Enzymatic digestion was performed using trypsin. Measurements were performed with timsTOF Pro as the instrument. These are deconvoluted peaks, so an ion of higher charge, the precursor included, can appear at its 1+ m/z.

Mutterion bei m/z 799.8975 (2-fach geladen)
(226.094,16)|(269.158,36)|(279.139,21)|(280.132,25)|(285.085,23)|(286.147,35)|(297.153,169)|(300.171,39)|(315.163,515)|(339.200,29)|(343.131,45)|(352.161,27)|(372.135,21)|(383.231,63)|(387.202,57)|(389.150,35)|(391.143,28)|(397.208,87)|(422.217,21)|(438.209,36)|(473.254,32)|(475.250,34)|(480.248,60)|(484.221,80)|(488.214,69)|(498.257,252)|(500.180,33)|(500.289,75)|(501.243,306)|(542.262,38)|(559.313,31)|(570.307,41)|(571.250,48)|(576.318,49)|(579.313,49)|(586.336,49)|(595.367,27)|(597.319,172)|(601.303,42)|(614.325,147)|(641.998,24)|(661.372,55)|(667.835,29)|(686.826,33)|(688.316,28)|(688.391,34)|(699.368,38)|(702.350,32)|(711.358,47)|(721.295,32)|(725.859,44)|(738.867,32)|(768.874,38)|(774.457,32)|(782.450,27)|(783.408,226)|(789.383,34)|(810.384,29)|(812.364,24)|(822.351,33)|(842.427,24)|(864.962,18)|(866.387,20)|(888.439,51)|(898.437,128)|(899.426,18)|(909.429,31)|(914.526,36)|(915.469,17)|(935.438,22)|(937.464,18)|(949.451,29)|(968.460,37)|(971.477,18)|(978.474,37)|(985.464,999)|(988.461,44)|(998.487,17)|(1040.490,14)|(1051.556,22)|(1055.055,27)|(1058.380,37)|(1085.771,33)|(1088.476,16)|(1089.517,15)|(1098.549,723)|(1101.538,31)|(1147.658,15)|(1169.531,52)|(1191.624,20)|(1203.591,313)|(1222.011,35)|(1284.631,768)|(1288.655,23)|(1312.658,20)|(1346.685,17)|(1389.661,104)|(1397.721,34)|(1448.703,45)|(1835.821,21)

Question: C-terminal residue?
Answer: Lysine [K].

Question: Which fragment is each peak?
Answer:
- 397.208: y3
- 498.257: y4
- 597.319: y5
- 783.408: y6
- 898.437: y7
- 985.464: y8
- 1098.549: y9
- 1284.631: y10
- 1397.721: y11
- 699.368: y11++
- 315.163: b3
- 501.243: b4
- 614.325: b5
- 1101.538: b9
- 480.248: y4-H2O
- 579.313: y5-H2O
- 297.153: b3-H2O
- 484.221: b4-NH3
- 473.254: a4
- 586.336: a5
- 300.171: LW internal
- 387.202: SLW internal
- 488.214: SDWV internal
- 500.289: SLWL internal

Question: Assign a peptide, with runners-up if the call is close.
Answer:
- NSLWLSDWVTSYK (0.99)

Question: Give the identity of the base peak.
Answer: For m/z 985.464, the assignment is y8: the last 8 residues (SDWVTSYK), charge 1+.

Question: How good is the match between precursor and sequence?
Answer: m/z (calc) = 799.8961; error = +1.7 ppm.

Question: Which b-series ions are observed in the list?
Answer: b3, b4, b5 and b9.

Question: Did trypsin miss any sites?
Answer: It has none.